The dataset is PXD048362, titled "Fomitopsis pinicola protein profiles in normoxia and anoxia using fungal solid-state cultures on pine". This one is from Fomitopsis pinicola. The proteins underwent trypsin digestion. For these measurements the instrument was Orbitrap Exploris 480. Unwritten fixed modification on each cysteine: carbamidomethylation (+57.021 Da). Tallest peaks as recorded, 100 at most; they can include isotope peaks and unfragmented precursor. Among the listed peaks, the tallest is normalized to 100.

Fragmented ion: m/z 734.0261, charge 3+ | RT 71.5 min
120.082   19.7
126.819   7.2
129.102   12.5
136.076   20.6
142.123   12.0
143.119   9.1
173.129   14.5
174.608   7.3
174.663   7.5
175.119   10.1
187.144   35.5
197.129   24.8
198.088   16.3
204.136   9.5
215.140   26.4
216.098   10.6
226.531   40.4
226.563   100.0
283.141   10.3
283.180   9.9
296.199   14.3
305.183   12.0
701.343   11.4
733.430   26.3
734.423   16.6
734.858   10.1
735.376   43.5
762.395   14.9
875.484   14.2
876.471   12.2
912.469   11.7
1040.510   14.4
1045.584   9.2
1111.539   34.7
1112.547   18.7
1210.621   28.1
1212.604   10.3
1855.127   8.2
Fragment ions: 175.119 is y(1) +R, 1040.510 is y(9), 1111.539 is y(10) +A, 1210.621 is y(11) +V, 216.098 is b(3) +GTG, 198.088 is b(3)-H2O, 1112.547 is y(10) iso1
Best candidate: GTGLMDSTNIVAQEVESHGVR
Probability correct: 90%
Lower-ranked matches: n/a
Mods: none; Measured neutral mass: 2199.056 Da